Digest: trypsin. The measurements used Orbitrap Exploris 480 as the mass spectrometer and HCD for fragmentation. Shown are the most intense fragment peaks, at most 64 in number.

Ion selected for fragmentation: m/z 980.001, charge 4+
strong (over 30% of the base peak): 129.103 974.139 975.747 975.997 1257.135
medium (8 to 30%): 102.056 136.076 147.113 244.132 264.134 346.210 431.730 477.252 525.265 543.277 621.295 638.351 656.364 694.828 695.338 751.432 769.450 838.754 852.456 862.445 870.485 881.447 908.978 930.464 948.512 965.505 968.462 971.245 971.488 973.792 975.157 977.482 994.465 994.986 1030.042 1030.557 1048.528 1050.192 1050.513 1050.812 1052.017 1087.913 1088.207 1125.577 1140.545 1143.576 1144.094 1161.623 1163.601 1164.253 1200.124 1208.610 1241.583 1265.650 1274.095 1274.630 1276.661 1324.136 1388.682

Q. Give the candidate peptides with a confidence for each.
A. EGDKLLLTYQDKPMAILEVEEIFTYDKQEMAQK 99%

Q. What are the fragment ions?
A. 102.056: a1, 129.103: y1-H2O, 136.076: immonium Y, 147.113: y1, 244.132: internal-DK, 346.210: y3, 431.730: y7++, 477.252: y4, 525.265: b5-H2O, 543.277: b5, 621.295: y10++, 638.351: b6-H2O, 656.364: b6, 694.828: y11++, 751.432: b7-H2O, 769.450: b7, 862.445: y7, 870.485: b8, 908.978: b16++, 965.505: b17++, 975.747: prec-NH3++++, 975.997: prec-NH3++++ 13C, 977.482: y8, 994.465: y16++, 1030.042: b18++, 1050.192: y26+++, 1125.577: y28+++, 1140.545: y9, 1144.094: b20++, 1161.623: b10, 1200.124: b21-NH3++, 1208.610: b21++, 1241.583: y10, 1257.135: y21++, 1276.661: b11